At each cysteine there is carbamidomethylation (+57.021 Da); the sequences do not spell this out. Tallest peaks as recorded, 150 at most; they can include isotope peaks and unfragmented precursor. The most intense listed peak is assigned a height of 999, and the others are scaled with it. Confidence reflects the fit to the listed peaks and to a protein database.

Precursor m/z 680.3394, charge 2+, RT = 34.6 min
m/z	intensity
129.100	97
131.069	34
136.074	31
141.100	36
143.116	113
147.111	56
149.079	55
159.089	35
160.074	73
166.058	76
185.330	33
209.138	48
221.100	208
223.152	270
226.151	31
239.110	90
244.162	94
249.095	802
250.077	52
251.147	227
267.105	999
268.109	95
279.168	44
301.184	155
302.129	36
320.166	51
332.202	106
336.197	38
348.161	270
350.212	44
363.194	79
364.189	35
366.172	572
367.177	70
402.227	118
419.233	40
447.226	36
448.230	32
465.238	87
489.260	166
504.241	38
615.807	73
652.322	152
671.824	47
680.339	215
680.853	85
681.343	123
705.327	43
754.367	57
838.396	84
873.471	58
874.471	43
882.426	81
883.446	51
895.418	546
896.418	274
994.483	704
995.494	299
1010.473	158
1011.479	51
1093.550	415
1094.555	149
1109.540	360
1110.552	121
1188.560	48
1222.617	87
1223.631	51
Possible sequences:
- EHVVGWYSTGPK (99%)
Molecular formula: C63H90N16O18
Monoisotopic mass: 1358.6619 Da
Precursor mass error: +1.7 ppm
Explained intensity: 66%
Bonds covered: 11 of 11
Measured neutral mass: 1358.664 Da
Order not shown by the fragments: none
Identified fragments:
ion	m/z
y1	147.111
y2	244.162
y3	301.184
y4	402.227
y5	489.260
y6	652.322
y7	838.396
y8	895.418
y9	994.483
y10	1093.550
y11 2+	615.807
b2	267.105
b3	366.172
b4	465.238
y1-H2O	129.100
y2-H2O	226.151
b2-H2O	249.095
b3-H2O	348.161
b4-H2O	447.226
a2	239.110
int(HVV)	336.197
imm Y	136.074
imm W	159.089
b2 iso1	268.109
b3 iso1	367.177
y8 iso1	896.418
y9 iso1	995.494
y10 iso1	1094.555

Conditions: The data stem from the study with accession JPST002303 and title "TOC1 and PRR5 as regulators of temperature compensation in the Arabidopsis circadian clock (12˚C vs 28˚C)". The analysed material came from Arabidopsis thaliana. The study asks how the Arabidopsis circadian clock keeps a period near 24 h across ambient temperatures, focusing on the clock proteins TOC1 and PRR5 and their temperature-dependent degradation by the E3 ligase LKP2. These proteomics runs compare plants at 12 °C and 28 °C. The digesting enzyme was trypsin. The mass spectrometer used was Orbitrap Exploris 480, with HCD as the fragmentation method.